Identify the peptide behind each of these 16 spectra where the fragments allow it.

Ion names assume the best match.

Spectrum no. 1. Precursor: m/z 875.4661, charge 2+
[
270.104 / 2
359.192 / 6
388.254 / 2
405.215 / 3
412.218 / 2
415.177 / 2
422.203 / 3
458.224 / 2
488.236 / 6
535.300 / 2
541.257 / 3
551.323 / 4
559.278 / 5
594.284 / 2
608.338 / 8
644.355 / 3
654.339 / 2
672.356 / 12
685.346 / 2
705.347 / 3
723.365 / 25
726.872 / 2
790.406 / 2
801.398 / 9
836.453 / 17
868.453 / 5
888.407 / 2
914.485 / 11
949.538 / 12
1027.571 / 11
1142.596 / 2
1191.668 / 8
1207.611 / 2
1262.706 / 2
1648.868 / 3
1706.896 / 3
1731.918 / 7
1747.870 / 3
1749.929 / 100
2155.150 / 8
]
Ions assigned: {"1749.929": "parent", "723.365": "y6", "836.453": "y7", "672.356": "b6", "949.538": "y8", "1027.571": "b9", "914.485": "b8", "801.398": "b7", "608.338": "y5", "1191.668": "y10", "359.192": "b3", "488.236": "b4", "559.278": "b5", "551.323": "y4", "541.257": "b5-H2O", "1648.868": "y14", "405.215": "internal-YIQ", "654.339": "b6-H2O", "1262.706": "y11", "388.254": "y3", "458.224": "internal-KEEA", "1142.596": "b10"}
Proposed sequence: TKEEALELIN(deam)GYIQK
Estimated probability: 99%
Modified residues: deamidation on N10
Calculated mass: 1748.9196 Da
Bonds covered: 11 of 14
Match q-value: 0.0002
Order not shown by the fragments: K2-E3, I13-K15

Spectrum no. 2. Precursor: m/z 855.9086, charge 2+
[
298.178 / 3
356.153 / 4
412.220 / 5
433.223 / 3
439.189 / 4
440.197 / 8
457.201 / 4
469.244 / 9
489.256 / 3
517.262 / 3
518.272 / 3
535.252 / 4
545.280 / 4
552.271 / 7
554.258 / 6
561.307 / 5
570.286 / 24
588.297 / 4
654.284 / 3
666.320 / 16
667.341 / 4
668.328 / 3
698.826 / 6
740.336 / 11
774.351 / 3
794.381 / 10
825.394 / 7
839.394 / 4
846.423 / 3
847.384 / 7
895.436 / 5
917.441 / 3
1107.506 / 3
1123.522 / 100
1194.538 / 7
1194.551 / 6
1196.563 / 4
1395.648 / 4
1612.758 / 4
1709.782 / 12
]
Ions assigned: {"1123.522": "y9", "570.286": "b6-H2O", "666.320": "y5", "740.336": "y13-NH3++", "794.381": "y6", "847.384": "parent-NH3++", "1194.551": "y10", "895.436": "y7", "412.220": "b4-H2O", "1395.648": "y12", "588.297": "b6", "667.341": "b7-H2O", "668.328": "b7-NH3", "517.262": "b5", "917.441": "b9", "298.178": "b3-H2O"}
Proposed sequence: TLTNSAPMTQSFQER
Estimated probability: 90%
Modified residues: none
Calculated mass: 1709.8043 Da
Bonds covered: 6 of 14
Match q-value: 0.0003
Order not shown by the fragments: T1-T3, N4-S5, P7-M8, S11-R15

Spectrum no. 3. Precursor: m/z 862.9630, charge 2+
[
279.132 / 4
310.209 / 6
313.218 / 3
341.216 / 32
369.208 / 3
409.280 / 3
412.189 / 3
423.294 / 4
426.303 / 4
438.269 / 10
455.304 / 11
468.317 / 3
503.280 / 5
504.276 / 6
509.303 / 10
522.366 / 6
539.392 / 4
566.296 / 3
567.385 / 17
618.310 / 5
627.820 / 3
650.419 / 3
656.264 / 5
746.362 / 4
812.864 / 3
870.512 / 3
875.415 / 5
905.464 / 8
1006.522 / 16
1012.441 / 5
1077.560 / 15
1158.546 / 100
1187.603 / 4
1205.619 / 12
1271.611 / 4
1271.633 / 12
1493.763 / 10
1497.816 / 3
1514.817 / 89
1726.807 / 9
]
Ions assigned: {"1158.546": "y9", "341.216": "b3", "567.385": "b5", "1271.633": "y10", "1205.619": "b10-NH3", "618.310": "y5", "503.280": "y4", "875.415": "y7", "656.264": "internal-PWEQN(deam)", "539.392": "a5", "746.362": "y6", "313.218": "a3"}
Proposed sequence: IVQILPWEQN(deam)EQVK
Estimated probability: 90%
Alternative assignments: IVQILPWEQNEQ(deam)VK, probability 5%
Modified residues: deamidation on N10
Calculated mass: 1723.9145 Da
Bonds covered: 7 of 13
Order not shown by the fragments: I1-Q3, P6-W7, E11-K14

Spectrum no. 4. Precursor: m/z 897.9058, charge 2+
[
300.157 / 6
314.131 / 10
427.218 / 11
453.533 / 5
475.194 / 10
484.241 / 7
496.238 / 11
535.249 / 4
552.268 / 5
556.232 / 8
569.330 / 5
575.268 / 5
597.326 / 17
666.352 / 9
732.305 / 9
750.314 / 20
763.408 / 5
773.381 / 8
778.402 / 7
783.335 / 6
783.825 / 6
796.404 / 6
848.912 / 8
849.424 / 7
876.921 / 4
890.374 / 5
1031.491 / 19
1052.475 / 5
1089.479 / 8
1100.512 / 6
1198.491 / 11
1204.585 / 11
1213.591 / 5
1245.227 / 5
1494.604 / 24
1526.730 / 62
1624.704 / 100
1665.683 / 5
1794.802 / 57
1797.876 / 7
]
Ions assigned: {"1624.704": "y14", "1526.730": "y14-H3PO4", "1794.802": "parent", "750.314": "y6", "1031.491": "y9", "597.326": "b6", "427.218": "internal-LPSE", "1198.491": "y10", "666.352": "b7-H3PO4", "732.305": "y6-H2O", "848.912": "parent-H3PO4++", "484.241": "b5", "1100.512": "y10-H3PO4", "1213.591": "y11-H3PO4", "569.330": "a6"}
Proposed sequence: GLPSELS(ph)PAIEEEESK
Estimated probability: 90%
Modified residues: phosphorylation on S7
Calculated mass: 1793.7972 Da
Bonds covered: 5 of 15
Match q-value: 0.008
Order not shown by the fragments: G1-L2, P3-E5, P8-I10, E11-K16

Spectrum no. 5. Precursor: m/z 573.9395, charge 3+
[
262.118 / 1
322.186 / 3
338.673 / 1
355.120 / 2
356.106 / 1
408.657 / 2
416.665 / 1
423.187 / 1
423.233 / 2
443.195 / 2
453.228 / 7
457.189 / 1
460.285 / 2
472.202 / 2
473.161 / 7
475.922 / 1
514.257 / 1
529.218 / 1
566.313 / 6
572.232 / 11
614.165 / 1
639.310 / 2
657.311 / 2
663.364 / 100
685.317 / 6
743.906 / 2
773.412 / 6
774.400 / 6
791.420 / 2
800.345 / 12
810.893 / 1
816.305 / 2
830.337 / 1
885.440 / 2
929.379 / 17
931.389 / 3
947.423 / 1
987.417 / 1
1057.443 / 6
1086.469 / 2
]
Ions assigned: {"663.364": "y5", "929.379": "b7", "800.345": "b6", "572.232": "b4", "453.228": "y3", "473.161": "b3", "566.313": "y4", "685.317": "b5", "1057.443": "b8", "774.400": "y6-NH3", "322.186": "y2", "791.420": "y6", "529.218": "b8++"}
Proposed sequence: C(cys)HLVIDEQPLMFR
Estimated probability: 85%
Modified residues: cysteinylation on C1
Calculated mass: 1718.7943 Da
Bonds covered: 9 of 12
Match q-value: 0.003
Order not shown by the fragments: C1-L3, F12-R13

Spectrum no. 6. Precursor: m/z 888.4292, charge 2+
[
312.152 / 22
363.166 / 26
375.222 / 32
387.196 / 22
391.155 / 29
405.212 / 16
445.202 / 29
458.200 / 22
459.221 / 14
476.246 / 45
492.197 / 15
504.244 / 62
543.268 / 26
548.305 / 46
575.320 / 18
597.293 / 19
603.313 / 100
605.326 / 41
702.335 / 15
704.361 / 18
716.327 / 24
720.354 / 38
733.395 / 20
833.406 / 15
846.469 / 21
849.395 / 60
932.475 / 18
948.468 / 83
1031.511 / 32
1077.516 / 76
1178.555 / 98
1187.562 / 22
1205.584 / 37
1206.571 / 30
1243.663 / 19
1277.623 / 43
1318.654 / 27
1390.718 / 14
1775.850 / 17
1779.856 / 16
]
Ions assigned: {"1205.584": "y10", "375.222": "y3", "1318.654": "y11", "1187.562": "y10-H2O", "458.200": "b4", "846.469": "y7", "733.395": "y6", "1775.850": "parent"}
Proposed sequence: SNQQLEN(deam)DLNLMDIK
Estimated probability: 80%

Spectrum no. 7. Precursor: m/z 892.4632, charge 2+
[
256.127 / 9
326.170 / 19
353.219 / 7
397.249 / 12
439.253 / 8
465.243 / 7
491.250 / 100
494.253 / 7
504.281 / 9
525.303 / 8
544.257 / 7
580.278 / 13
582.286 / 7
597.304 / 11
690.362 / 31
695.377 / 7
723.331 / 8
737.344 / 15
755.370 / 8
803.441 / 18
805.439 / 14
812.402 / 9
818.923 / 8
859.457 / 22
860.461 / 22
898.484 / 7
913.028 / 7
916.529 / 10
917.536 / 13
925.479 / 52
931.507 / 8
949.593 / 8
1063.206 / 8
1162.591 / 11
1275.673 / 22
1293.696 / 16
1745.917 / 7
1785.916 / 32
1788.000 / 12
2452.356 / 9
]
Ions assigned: {"491.250": "y4", "925.479": "b11", "860.461": "y8 isotope", "859.457": "y8", "1275.673": "b15-H2O", "326.170": "internal-PVE", "1293.696": "b15", "737.344": "b9-H2O", "580.278": "b7-NH3", "397.249": "internal-SLPV", "597.304": "b7", "1162.591": "b14-H2O", "812.402": "b10", "755.370": "b9", "465.243": "b6-H2O"}
Proposed sequence: ASGPGLNASGIPASLPVEF
Estimated probability: 90%
Modified residues: none
Calculated mass: 1782.9152 Da
Bonds covered: 5 of 18
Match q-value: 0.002
Order not shown by the fragments: A1-N7, A8-S9, P12-L15, P16-F19

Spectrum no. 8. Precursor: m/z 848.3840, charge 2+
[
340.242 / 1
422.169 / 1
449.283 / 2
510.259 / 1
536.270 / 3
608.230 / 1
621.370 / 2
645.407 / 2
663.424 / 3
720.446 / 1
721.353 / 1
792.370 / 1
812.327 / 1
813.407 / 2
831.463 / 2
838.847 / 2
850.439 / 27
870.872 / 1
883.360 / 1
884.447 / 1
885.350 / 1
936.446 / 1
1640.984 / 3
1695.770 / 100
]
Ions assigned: {"1695.770": "parent", "813.407": "b7", "884.447": "b8", "422.169": "y3", "608.230": "y5", "812.327": "y7", "883.360": "y8"}
Proposed sequence: RLVGEEEAGFGEC(cam)DK
Estimated probability: 90%
Modified residues: carbamidomethylation on C13
Calculated mass: 1694.7570 Da
Bonds covered: 4 of 14
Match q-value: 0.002
Order not shown by the fragments: R1-E7, G9-F10, G11-E12, C13-K15

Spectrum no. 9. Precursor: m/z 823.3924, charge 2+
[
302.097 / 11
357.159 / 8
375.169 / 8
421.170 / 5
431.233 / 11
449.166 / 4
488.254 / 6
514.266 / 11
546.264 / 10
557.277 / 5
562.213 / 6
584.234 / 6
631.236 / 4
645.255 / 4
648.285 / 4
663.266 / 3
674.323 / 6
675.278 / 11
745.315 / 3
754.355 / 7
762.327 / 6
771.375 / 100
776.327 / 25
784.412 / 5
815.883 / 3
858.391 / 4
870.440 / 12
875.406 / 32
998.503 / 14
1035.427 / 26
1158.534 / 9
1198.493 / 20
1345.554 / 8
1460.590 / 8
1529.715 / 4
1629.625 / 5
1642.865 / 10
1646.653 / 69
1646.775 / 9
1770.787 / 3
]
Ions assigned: {"771.375": "y7", "875.406": "b7", "998.503": "y9", "870.440": "y8", "431.233": "y4", "546.264": "y5", "1158.534": "y10", "375.169": "b3", "357.159": "b3-H2O", "754.355": "y7-NH3", "674.323": "y6", "562.213": "internal-C(cam)LC(cam)Q", "488.254": "b4", "648.285": "b5", "858.391": "b7-NH3"}
Proposed sequence: ITC(cam)LC(cam)QVPQN(deam)AANR
Estimated probability: 90%
Alternative assignments: ITC(cam)LC(cam)QVPQNAAN(deam)R, probability 10%
Modified residues: carbamidomethylation on C3, carbamidomethylation on C5 and deamidation on N10
Calculated mass: 1644.7712 Da
Bonds covered: 8 of 13
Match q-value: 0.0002
Order not shown by the fragments: I1-C3, A11-R14

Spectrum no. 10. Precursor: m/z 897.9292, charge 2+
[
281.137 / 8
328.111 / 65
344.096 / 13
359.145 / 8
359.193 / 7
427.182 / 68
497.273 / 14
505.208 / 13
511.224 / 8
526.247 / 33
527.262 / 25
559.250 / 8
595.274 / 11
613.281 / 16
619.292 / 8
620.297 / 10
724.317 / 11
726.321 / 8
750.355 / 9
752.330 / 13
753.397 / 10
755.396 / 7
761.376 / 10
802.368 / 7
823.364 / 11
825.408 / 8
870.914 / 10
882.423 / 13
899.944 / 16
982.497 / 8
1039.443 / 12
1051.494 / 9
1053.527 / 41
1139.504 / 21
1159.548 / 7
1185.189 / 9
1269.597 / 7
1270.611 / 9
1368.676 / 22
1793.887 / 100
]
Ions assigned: {"427.182": "b4", "328.111": "b3", "1053.527": "y9", "526.247": "b5", "527.262": "y9++", "1368.676": "y12", "613.281": "b6", "497.273": "y4", "724.317": "b7-H2O", "823.364": "b15-H2O++", "595.274": "b6-H2O", "753.397": "y6", "1270.611": "y11 isotope", "982.497": "y8", "1269.597": "y11"}
Proposed sequence: (+26)-DGEVVSEATQQQHEVL
Estimated probability: 90%
Modified residues: an acetaldehyde adduct on the N-terminus
Calculated mass: 1793.8432 Da
Bonds covered: 8 of 15
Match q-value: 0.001
Order not shown by the fragments: D1-E3, T9-Q10, H13-L16

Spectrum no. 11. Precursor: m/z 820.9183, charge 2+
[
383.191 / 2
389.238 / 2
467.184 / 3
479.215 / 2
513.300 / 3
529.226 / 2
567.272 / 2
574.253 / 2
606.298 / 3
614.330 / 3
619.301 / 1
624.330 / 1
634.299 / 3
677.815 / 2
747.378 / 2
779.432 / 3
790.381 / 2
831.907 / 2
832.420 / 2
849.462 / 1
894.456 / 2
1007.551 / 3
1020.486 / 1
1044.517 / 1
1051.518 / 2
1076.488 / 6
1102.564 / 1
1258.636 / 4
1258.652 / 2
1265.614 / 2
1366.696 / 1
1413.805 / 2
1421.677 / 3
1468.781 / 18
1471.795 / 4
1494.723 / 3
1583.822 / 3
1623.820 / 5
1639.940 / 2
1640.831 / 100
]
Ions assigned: {"1640.831": "parent", "1468.781": "y13", "1258.636": "y11", "1494.723": "b14", "1007.551": "y8", "1583.822": "y14", "634.299": "b7", "779.432": "y6", "606.298": "a7", "894.456": "y7", "389.238": "y3", "383.191": "b4", "747.378": "b8"}
Proposed sequence: GDPIGGHIN(deam)NYLLEK
Estimated probability: 95%
Modified residues: deamidation on N9
Calculated mass: 1639.8206 Da
Bonds covered: 8 of 14
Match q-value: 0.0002
Order not shown by the fragments: P3-I4, G5-H7, N10-L12, L13-E14

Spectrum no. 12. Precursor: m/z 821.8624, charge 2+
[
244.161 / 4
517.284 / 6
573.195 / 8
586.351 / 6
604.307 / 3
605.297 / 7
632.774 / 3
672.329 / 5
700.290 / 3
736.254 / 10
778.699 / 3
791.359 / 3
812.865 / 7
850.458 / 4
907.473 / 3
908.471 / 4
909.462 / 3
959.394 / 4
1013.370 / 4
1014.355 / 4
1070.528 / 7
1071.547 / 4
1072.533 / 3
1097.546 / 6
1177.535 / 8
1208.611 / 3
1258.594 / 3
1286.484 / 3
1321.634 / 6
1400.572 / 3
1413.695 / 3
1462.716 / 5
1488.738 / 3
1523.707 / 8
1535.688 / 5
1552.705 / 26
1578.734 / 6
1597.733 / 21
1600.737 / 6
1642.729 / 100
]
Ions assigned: {"1642.729": "parent", "736.254": "b5", "573.195": "b4", "1070.528": "y9", "812.865": "parent-H2O++", "517.284": "y4", "1321.634": "y11", "1013.370": "b8", "850.458": "y7", "244.161": "y2", "908.471": "y8 isotope", "1286.484": "b10", "907.473": "y8", "604.307": "y10++", "700.290": "b11++"}
Proposed sequence: C(cys)VNHYGGYLC(cam)LPK
Estimated probability: 85%
Modified residues: cysteinylation on C1 and carbamidomethylation on C10
Calculated mass: 1641.7102 Da
Bonds covered: 9 of 12
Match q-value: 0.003
Order not shown by the fragments: C1-V2, G7-Y8, P12-K13

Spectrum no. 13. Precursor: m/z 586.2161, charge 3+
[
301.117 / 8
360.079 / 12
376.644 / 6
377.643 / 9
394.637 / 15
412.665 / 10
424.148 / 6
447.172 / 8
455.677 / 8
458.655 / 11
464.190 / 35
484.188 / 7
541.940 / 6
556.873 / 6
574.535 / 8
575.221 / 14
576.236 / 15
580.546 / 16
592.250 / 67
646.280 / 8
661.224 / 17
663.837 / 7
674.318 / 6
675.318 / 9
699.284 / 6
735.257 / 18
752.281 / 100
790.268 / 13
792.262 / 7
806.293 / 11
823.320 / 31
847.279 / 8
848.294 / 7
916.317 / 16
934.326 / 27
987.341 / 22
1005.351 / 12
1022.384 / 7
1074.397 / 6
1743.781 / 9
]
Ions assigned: {"752.281": "y5", "592.250": "y4", "464.190": "y3", "823.320": "y6", "934.326": "b8", "987.341": "b9-H2O", "735.257": "y5-NH3", "661.224": "b5", "580.546": "parent-NH3+++", "916.317": "b8-H2O", "575.221": "y4-NH3", "790.268": "b6", "360.079": "b2", "1005.351": "b9", "806.293": "y6-NH3", "458.655": "b8-H2O++", "847.279": "b7", "455.677": "y7++", "447.172": "y3-NH3", "484.188": "y8++", "376.644": "y5++", "699.284": "y12++", "424.148": "b7++"}
Proposed sequence: C(cys)HPGFEGSAC(cam)QC(cam)ER
Estimated probability: 85%
Modified residues: cysteinylation on C1, carbamidomethylation on C10 and carbamidomethylation on C12
Calculated mass: 1755.6222 Da
Bonds covered: 8 of 13
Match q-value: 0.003
Order not shown by the fragments: C1-H2, P3-F5, C12-R14

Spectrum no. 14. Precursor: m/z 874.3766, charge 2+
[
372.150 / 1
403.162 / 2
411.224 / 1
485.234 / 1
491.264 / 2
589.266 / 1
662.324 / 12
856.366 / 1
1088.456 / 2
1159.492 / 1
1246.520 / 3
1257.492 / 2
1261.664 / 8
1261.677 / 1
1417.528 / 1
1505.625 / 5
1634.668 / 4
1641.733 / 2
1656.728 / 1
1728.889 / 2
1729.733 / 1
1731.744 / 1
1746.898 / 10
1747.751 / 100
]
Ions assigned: {"1747.751": "parent", "1505.625": "y13", "1634.668": "y14", "1246.520": "y11", "403.162": "b3", "491.264": "y4", "1088.456": "y9", "1257.492": "b11", "589.266": "b5", "1159.492": "y10", "1417.528": "b12"}
Proposed sequence: IEC(cam)VSAETTEDC(cam)IAK with a sodium ion in place of a proton (+21.982 Da) (unlocalised)
Estimated probability: 40%

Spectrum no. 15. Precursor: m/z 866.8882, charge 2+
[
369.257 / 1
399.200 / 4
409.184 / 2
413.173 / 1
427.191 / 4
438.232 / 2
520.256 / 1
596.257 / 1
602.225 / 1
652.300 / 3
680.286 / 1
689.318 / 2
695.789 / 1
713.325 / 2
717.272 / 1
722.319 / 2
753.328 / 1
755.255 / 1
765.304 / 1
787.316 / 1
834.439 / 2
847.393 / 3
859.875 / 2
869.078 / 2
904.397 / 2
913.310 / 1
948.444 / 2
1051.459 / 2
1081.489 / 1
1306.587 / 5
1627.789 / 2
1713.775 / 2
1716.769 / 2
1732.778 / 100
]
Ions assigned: {"1306.587": "y11", "427.191": "b4", "652.300": "b7", "722.319": "y12++", "409.184": "b4-H2O", "596.257": "y4"}
Proposed sequence: STTHPGADLQENFC(cam)R
Estimated probability: 85%
Modified residues: carbamidomethylation on C14
Calculated mass: 1731.7635 Da
Bonds covered: 4 of 14
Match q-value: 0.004
Order not shown by the fragments: S1-T3, P5-A7, D8-E11, N12-R15

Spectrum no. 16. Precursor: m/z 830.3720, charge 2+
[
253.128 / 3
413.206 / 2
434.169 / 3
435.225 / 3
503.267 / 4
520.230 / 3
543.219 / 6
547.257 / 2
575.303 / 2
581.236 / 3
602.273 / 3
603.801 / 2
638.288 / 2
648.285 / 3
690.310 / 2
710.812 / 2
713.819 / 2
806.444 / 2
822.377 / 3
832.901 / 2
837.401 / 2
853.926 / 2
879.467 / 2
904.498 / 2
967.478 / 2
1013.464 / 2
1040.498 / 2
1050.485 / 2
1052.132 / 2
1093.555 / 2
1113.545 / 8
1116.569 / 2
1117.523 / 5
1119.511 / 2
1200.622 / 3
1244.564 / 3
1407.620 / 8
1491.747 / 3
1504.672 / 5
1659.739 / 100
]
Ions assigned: {"1659.739": "parent", "1407.620": "b11", "543.219": "b5", "1117.523": "y8", "1504.672": "b12", "1244.564": "b10", "253.128": "y2", "602.273": "y4"}
Proposed sequence: GPSWDPFRDWYPH
Estimated probability: 60%

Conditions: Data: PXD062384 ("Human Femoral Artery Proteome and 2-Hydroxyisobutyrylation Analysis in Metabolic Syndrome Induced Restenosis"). The sample was obtained from Homo sapiens. Tissue ground in liquid nitrogen, lysed in Triton X-100 buffer with protease inhibitors, acetone precipitated, trypsin digested, reduced and alkylated, desalted on Strata X SPE; Khib peptide enrichment for the modification analysis; timsTOF Pro LC-MS/MS. Digest: trypsin. Mass spectrometer used: timsTOF Pro. These are deconvoluted peaks, so an ion of higher charge, the precursor included, can appear at its 1+ m/z.